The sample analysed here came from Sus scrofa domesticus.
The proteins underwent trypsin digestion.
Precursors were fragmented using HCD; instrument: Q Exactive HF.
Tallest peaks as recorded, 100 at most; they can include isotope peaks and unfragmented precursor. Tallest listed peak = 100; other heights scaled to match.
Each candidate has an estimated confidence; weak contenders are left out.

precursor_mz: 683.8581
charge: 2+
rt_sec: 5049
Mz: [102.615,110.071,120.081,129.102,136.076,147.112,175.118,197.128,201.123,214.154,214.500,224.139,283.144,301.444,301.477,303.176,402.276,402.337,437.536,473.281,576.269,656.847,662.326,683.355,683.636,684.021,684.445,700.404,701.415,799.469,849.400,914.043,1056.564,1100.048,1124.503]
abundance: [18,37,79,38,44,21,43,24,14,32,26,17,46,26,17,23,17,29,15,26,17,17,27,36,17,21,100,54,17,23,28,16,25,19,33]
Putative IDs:
1) FYEQVVQGIQR - 99%
Chemical formula: C62H95N17O18
Backbone bonds with an ion: 6 of 10
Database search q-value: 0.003
Source protein: Protein pelota homolog (PELO, A0A8D1MBS1)
Taxon: Sus scrofa
Observed mass: 1365.702 Da
Residues the ladder does not order: F1-Y2, E3-Q4, V6-Q7, G8-I9
Peak annotations: y1 (175.118), y2 (303.176), y4 (473.281), y6 (700.404), y7 (799.469), y9 (1056.564), a2 (283.144), Imm-F (120.081), Imm-Y (136.076)